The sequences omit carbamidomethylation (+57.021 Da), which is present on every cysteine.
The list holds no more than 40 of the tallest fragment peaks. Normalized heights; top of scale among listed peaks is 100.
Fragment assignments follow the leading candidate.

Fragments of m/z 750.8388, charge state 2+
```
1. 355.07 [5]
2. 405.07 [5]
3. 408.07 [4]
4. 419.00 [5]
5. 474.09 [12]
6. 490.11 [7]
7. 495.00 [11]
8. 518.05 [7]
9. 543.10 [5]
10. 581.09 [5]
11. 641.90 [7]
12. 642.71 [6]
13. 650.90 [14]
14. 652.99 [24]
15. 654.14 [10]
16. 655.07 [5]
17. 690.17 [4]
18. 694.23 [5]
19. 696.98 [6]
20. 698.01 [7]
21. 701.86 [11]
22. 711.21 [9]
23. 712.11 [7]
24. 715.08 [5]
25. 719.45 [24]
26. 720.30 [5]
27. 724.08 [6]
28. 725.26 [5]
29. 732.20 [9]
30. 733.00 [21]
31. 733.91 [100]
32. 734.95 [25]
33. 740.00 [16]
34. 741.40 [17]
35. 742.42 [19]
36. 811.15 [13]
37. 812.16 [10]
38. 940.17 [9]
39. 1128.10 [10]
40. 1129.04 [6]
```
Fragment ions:
- 652.99: y6
- 742.42: parent-NH3^2+
- 741.40: parent-H2O^2+
- 740.00: y7
- 650.90: y13^2+
- 811.15: y8
- 495.00: y4
- 1128.10: y11
- 654.14: y6 M+1
- 940.17: y9
- 1129.04: y11 M+1
- 694.23: y14^2+
- 355.07: b4-H2O
- 543.10: b6-H2O
- 690.17: b7
- 408.07: y3
Peptide: ISTAGMEASGTSNM[Oxidation]K
Confidence: 99%
Modifications: oxidation on M14 | Theoretical neutral mass: 1499.6596 Da | Precursor error: +2.3 ppm | Backbone bonds with an ion: 9 of 14 | Precursor neutral mass: 1499.663 Da | Termini: one end was not made by the enzyme

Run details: The proteins were cleaved with trypsin. The peptide ions were fragmented by CID. Expect fragment mass errors of up to 0.5 m/z.